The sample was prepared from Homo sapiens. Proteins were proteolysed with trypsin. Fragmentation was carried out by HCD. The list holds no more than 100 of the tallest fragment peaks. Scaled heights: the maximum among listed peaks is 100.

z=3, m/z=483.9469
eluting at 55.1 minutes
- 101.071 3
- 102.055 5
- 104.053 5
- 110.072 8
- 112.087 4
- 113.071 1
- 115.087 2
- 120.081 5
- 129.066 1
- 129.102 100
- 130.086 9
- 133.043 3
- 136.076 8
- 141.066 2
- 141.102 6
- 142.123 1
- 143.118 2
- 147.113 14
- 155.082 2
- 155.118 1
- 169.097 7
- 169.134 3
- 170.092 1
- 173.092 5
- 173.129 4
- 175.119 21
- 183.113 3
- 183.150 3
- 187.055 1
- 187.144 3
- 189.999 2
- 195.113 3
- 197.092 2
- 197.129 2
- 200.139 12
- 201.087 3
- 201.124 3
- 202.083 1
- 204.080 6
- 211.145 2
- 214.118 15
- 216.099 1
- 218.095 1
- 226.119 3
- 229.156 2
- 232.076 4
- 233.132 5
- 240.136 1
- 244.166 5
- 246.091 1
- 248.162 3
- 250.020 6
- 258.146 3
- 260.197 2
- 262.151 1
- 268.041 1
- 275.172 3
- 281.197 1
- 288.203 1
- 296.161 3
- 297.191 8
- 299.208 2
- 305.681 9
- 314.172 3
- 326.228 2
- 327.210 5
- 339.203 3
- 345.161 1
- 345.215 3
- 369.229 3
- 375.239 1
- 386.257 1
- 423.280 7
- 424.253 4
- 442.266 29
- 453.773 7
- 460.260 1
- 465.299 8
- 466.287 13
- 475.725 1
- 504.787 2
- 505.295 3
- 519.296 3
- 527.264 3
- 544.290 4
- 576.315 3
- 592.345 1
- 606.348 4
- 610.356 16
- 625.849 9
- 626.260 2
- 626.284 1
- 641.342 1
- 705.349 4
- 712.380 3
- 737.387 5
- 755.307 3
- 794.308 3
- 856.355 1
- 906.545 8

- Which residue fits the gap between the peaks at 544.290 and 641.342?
  The match is proline (P): gap 97.052, residue mass 97.053.

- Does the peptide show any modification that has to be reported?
  Modifications to report: none.

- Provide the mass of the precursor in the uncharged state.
  1448.819 Da, the result of (m/z minus 1.00728) times 3.

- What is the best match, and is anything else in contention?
  - AKVNMPAKPAPPTK	high

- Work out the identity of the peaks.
    147.113 y1
  248.162 y2
  345.215 y3
  442.266 y4
  610.356 y6
  305.681 y6++
  906.545 y9
  453.773 y9++
  519.296 y10++
  576.315 y11++
  625.849 y12++
  200.139 b2
  299.208 b3
  544.290 b5
  641.342 b6
  712.380 b7
  504.787 b10++
  129.102 y1-H2O
  130.086 y1-NH3
  424.253 y4-H2O
  592.345 y6-H2O
  183.113 b2-NH3
  281.197 b3-H2O
  141.102 b3-H2O++
  527.264 b5-NH3
  460.260 b9-H2O++
  296.161 internal PPT
  297.191 internal PAK
  345.161 internal VNM
  104.053 Imm-M

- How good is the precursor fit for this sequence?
  The calculated m/z is 483.9464, so the error is +1.0 ppm.

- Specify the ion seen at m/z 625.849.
  Ion: y12++. m/z: 625.849. Corresponds to the last 12 residues (VNMPAKPAPPTK), charge 2+.

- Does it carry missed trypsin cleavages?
  1 missed: after K2.

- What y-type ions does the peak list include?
  y1, y2, y3, y4, y6, y9, y10, y11 and y12.